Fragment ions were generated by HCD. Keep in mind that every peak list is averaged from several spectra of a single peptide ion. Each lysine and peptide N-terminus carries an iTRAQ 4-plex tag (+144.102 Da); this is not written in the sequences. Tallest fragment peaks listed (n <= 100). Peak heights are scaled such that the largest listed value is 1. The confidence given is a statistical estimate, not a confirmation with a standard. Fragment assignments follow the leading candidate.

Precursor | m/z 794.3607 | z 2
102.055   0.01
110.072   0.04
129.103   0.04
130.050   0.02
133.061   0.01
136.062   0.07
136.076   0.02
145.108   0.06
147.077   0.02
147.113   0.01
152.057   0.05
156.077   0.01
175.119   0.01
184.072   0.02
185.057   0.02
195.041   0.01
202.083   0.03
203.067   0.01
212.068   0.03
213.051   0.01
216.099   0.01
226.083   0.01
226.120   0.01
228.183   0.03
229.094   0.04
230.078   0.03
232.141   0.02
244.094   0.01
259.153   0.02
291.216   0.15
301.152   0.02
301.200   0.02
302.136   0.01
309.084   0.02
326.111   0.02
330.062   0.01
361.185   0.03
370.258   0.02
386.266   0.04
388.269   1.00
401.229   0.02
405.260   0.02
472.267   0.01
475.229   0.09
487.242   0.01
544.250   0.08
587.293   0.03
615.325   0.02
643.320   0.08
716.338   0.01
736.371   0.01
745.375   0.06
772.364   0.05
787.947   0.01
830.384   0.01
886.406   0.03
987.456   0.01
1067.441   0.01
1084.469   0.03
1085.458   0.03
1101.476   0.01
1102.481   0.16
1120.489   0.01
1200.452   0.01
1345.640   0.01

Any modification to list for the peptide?
Yes. Reportable: phosphorylation on S4.

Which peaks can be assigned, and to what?
102.055: immonium E, 145.108: whole tag, 216.099: int(NT), 226.083: int(EN-H2O), 232.141: b1, 244.094: int(EN), 291.216: y1, 361.185: b2, 370.258: y2-H2O, 388.269: y2, 475.229: b3, 544.250: b4-H3PO4, 643.320: b5-H3PO4, 745.375: prec-H3PO4 2+, 772.364: b6-H3PO4, 886.406: b7-H3PO4, 987.456: b8-H3PO4, 1102.481: b9-H3PO4, 1200.452: b9

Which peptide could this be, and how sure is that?
SENS[Phospho]VENTDPK
Certainty: 99%

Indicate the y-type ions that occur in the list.
y1 and y2.

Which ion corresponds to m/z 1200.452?
The peak at m/z 1200.452 belongs to b9, i.e. the first 9 residues (SENSVENTD), charge 1+.